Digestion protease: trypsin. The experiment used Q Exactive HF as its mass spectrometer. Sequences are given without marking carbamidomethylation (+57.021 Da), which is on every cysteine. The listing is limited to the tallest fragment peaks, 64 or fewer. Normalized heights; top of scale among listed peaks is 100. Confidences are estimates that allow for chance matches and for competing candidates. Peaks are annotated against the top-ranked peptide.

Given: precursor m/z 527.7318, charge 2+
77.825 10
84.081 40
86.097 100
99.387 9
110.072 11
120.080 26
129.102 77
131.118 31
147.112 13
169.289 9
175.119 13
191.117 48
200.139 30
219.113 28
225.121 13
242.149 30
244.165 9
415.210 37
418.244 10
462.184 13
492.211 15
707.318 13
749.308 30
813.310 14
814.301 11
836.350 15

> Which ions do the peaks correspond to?
m/z 147.112: y_1 +K
m/z 418.244: y_3 +DR
m/z 707.318: y_5 +EC
m/z 836.350: y_6 +E
m/z 492.211: y_7 2+ +F
m/z 219.113: b_2 +AF
m/z 129.102: y_1-H2O
m/z 191.117: a_2
m/z 84.081: imm(K-NH3)
m/z 120.080: imm(F)

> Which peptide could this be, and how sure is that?
AFEECDRK
Confidence: fairly confident, 90%

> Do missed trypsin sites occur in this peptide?
missed=1; after R7.